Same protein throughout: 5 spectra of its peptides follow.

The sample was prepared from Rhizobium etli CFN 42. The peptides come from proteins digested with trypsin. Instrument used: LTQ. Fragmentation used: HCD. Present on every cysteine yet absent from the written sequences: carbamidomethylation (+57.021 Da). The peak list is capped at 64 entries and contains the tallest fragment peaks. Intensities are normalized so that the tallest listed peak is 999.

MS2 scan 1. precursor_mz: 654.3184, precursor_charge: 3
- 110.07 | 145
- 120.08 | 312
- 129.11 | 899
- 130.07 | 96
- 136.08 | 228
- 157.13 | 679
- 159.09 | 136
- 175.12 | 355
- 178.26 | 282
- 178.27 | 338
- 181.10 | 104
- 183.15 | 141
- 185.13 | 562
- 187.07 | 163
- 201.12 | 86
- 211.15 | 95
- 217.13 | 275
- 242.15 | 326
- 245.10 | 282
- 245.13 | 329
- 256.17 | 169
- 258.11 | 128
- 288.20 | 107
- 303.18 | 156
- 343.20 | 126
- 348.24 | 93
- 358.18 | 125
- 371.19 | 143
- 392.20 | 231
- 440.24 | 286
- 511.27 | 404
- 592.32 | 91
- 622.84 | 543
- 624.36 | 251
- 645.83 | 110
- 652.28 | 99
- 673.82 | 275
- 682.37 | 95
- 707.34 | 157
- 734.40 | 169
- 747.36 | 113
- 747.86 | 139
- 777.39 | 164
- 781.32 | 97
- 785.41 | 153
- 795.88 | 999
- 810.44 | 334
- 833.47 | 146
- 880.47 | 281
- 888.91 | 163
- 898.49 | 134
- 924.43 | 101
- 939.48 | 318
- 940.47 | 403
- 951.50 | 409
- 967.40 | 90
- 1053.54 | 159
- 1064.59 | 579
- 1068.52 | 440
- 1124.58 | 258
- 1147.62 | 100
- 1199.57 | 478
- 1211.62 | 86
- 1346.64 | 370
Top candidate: LAGEPFFMEEWLAHQR
Estimated probability: 99%
Ion assignments: 175.12 -> y1 | 303.18 -> y2 | 440.24 -> y3 | 511.27 -> y4 | 624.36 -> y5 | 810.44 -> y6 | 939.48 -> y7 | 1068.52 -> y8 | 1199.57 -> y9 | 1346.64 -> y10 | 673.82 -> y10++ | 747.36 -> y11++ | 795.88 -> y12++ | 888.91 -> y14++ | 924.43 -> y15++ | 185.13 -> b2 | 242.15 -> b3 | 371.19 -> b4 | 157.13 -> a2 | 343.20 -> a4 | 187.07 -> int(GE) | 217.13 -> int(PF-CO) | 245.13 -> int(PF) | 258.11 -> int(AGE) | 392.20 -> int(PFF) | 652.28 -> int(PFFME) | 781.32 -> int(PFFMEE) | 110.07 -> imm(H) | 120.08 -> imm(F) | 159.09 -> imm(W) | 747.86 -> y11++ iso1

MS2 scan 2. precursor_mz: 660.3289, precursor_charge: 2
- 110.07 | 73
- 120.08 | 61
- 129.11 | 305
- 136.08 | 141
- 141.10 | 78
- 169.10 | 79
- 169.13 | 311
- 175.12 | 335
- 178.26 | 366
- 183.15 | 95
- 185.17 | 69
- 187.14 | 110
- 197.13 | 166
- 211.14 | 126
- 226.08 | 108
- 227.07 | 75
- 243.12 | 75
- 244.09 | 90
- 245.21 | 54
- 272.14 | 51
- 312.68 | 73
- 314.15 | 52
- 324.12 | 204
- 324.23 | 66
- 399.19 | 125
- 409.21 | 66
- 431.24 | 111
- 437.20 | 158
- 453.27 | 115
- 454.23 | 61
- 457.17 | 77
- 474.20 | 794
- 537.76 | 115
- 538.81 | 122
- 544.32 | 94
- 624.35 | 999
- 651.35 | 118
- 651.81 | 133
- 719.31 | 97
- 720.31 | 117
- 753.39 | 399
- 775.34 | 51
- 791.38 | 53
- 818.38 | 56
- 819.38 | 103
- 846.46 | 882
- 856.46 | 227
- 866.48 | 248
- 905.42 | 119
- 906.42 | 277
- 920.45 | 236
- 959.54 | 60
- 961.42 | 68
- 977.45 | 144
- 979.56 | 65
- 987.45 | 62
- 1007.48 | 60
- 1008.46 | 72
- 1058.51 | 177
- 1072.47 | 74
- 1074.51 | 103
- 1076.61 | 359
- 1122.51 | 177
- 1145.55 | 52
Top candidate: RDSDPGFWIAR
Estimated probability: 99%
Ion assignments: 175.12 -> y1 | 846.46 -> y7 | 272.14 -> b2 | 474.20 -> b4 | 775.34 -> b7 | 961.42 -> b8 | 1074.51 -> b9 | 537.76 -> b9++ | 1145.55 -> b10 | 457.17 -> b4-NH3 | 120.08 -> imm(F)

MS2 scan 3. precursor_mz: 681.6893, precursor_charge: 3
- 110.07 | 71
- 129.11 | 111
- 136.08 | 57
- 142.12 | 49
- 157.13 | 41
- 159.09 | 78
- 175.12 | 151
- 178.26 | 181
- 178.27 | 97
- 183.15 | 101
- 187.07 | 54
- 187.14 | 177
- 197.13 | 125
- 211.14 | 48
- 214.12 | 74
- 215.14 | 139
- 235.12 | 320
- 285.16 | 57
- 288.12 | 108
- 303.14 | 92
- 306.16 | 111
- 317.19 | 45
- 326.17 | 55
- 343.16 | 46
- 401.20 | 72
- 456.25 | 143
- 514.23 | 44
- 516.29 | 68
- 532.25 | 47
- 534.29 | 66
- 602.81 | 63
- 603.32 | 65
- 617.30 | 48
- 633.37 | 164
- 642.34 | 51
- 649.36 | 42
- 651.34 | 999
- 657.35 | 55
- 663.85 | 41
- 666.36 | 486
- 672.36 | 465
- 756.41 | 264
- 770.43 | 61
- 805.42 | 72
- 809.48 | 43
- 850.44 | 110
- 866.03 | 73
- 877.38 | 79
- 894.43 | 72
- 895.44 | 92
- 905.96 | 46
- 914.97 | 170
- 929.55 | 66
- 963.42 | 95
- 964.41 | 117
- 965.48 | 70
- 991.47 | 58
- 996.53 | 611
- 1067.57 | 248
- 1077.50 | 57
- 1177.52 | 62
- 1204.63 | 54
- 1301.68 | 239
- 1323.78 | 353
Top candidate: LTEGMPIPHAPEHPVYVR
Estimated probability: 99%
Ion assignments: 175.12 -> y1 | 633.37 -> y5 | 317.19 -> y5++ | 770.43 -> y6 | 996.53 -> y8 | 1067.57 -> y9 | 534.29 -> y9++ | 1204.63 -> y10 | 602.81 -> y10++ | 1301.68 -> y11 | 651.34 -> y11++ | 756.41 -> y13++ | 850.44 -> y15++ | 914.97 -> y16++ | 965.48 -> y17++ | 215.14 -> b2 | 401.20 -> b4 | 532.25 -> b5 | 642.34 -> y11-H2O++ | 905.96 -> y16-H2O++ | 197.13 -> b2-H2O | 326.17 -> b3-H2O | 514.23 -> b5-H2O | 187.14 -> a2 | 183.15 -> int(PI-CO) | 187.07 -> int(EG) | 211.14 -> int(PI) | 235.12 -> int(PH) | 288.12 -> int(TEG) | 306.16 -> int(PHA) | 516.29 -> int(PIPHA) | 110.07 -> imm(H) | 136.08 -> imm(Y) | 603.32 -> y10++ iso1

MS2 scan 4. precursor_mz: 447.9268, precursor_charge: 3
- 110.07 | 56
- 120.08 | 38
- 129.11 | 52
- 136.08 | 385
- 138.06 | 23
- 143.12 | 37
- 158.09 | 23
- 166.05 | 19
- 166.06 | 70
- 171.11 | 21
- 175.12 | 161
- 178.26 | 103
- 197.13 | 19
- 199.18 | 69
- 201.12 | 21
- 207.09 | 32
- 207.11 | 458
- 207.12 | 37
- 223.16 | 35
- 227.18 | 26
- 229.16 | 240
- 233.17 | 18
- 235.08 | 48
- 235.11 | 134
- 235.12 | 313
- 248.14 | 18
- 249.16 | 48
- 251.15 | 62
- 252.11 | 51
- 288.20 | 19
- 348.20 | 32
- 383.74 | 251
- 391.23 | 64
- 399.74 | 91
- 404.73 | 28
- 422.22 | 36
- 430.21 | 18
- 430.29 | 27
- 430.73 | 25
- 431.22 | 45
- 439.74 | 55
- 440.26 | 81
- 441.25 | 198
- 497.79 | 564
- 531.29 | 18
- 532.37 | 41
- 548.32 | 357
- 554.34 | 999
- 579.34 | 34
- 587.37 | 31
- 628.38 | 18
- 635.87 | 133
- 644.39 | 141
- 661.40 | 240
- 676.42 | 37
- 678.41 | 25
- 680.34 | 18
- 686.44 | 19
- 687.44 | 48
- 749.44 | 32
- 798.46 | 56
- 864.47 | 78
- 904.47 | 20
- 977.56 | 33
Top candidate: AYILDAVRPAPR
Estimated probability: 99%
Ion assignments: 175.12 -> y1 | 440.26 -> y4 | 383.74 -> y7++ | 441.25 -> y8++ | 497.79 -> y9++ | 554.34 -> y10++ | 635.87 -> y11++ | 235.11 -> b2 | 158.09 -> y1-NH3 | 579.34 -> y5-NH3 | 678.41 -> y6-NH3 | 749.44 -> y7-NH3 | 864.47 -> y8-NH3 | 977.56 -> y9-NH3 | 207.11 -> a2 | 143.12 -> int(AV-CO) | 171.11 -> int(AV) | 199.18 -> int(IL-CO) | 227.18 -> int(IL) | 136.08 -> imm(Y)

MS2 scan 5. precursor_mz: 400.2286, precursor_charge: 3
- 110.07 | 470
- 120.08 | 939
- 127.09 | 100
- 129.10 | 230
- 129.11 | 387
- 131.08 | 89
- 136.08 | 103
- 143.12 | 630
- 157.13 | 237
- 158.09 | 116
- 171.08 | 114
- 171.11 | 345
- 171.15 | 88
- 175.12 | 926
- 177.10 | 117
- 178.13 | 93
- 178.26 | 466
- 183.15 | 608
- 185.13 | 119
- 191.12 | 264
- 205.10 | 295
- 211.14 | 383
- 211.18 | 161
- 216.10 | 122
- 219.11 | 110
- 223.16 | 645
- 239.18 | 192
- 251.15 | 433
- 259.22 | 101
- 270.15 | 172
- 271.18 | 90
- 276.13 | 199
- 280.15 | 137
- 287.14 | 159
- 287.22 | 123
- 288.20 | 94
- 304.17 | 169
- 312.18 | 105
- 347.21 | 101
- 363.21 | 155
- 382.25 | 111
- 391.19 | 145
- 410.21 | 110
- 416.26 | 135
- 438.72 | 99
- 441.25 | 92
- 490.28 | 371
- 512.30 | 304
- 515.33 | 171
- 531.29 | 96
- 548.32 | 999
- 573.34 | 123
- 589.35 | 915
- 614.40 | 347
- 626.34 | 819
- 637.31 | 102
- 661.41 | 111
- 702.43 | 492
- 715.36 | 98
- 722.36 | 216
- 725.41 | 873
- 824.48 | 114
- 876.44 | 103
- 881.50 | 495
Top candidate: VAFGVVNLSHR
Estimated probability: 99%
Ion assignments: 175.12 -> y1 | 312.18 -> y2 | 512.30 -> y4 | 626.34 -> y5 | 725.41 -> y6 | 363.21 -> y6++ | 824.48 -> y7 | 881.50 -> y8 | 441.25 -> y8++ | 171.11 -> b2 | 573.34 -> b6 | 158.09 -> y1-NH3 | 143.12 -> a2 | 276.13 -> int(AFG) | 304.17 -> int(FGV) | 110.07 -> imm(H) | 120.08 -> imm(F)

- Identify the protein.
  Hypothetical conserved protein (RHE_PC00136, Q2K1I0).

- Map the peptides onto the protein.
  LAGEPFFMEEWLAHQR (197-212), AYILDAVRPAPR (308-319), RDSDPGFWIAR (320-330), LTEGMPIPHAPEHPVYVR (349-366), VAFGVVNLSHR (447-457).

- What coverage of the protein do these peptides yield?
  Coverage = 68/667 residues = 10%.